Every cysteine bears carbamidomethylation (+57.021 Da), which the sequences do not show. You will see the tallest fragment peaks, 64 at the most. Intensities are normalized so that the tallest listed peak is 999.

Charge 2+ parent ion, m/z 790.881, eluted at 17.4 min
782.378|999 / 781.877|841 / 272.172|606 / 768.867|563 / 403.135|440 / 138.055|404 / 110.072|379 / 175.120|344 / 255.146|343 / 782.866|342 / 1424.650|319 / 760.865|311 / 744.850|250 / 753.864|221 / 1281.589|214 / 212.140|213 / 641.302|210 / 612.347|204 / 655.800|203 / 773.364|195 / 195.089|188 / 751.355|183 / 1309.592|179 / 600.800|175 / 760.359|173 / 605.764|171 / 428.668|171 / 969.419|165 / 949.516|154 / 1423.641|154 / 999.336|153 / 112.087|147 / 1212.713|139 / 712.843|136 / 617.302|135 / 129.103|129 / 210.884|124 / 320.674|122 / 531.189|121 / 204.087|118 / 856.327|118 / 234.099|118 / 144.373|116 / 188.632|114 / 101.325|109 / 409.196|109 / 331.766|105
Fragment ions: y(1) +R = 175.12, y(2) +P = 272.17, y(6) = 612.35, y(9) +SHI = 949.52, b(2) +HG = 195.09, b(4) +GE[Cation:Na] = 403.14, b(5) +Q = 531.19, b(8) +TSH = 856.33, b(8)^2 = 428.67, b(9) +I = 969.42, b(12)^2 +PSG = 605.76, b(13) +V = 1309.59, y(2)-NH3 = 255.15, b(3)-H2O = 234.10, a(13) = 1281.59, parent-H2O^2 = 781.88, parent-NH3^2 = 782.38, immonium H = 110.07, immonium R-NH3 = 112.09
Peptide candidates:
- HGGEQTSHIPSGVPR and a sodium ion in place of a proton (+21.982 Da), position not fixed by the fragments (prob. 90%)
Precursor neutral mass: 1579.747 Da

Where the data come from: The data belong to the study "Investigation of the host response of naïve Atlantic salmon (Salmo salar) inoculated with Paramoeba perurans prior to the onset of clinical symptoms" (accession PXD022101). The sample under study is from Salmo salar. Sample conditions: material: blood serum. Digestion: trypsin. Setup: Q Exactive, HCD.